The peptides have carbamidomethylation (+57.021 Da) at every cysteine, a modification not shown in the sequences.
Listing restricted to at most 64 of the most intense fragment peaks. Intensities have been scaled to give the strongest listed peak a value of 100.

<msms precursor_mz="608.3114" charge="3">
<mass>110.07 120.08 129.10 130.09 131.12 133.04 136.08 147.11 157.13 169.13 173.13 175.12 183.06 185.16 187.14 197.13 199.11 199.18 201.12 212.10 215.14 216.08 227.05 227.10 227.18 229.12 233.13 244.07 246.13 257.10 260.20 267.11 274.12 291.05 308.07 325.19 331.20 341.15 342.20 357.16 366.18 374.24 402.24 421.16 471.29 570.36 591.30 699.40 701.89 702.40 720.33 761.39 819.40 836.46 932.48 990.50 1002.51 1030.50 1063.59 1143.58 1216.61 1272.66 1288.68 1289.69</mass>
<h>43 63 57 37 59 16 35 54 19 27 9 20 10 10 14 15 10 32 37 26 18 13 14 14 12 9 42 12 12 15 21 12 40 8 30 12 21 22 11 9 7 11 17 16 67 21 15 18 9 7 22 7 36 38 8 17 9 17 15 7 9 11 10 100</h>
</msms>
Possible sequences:
1. LCM[+15.9949]LPENLHEVPNLK	0.99
PTMs: oxidation on M3
Elemental formula: C79H131N21O24S2
Calculated mass: 1821.9117 Da
Error: +0.4 ppm
Share of listed intensity explained: 46%
Bonds covered: 11 of 14
Precursor neutral mass: 1821.912 Da
Order taken from the database: L1-C2, P5-E6, N7-L8
Annotation: 147.11 = y1 +K | 260.20 = y2 +L | 374.24 = y3 +N | 471.29 = y4 +P | 570.36 = y5 +V | 699.40 = y6 +E | 836.46 = y7 +H | 1063.59 = y9 +NL | 1289.69 = y11 +PE | 701.89 = y12++ +L | 274.12 = b2 +LC | 421.16 = b3 +M[+15.9949] | 129.10 = y1-H2O | 130.09 = y1-NH3 | 1272.66 = y11-NH3 | 357.16 = b3-CH4SO | 246.13 = a2 | 325.19 = internal-PNL | 341.15 = internal-PEN | 366.18 = internal-HEV | 720.33 = internal-PENLHE | 110.07 = imm(H) | 133.04 = imm(C(cam))

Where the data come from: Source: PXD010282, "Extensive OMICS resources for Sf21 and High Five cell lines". Organisms in this study: Spodoptera frugiperda and Trichoplusia ni. Recorded for this sample: strain: Sf21; material: cells; extract: tryptic peptides, high pH reversed-phase prefractionated; method: MaxQuant Andromeda peak list, HCD FTMS. enzyme=trypsin. Where isotope peaks gave a fragment's charge, it was converted to its singly charged m/z.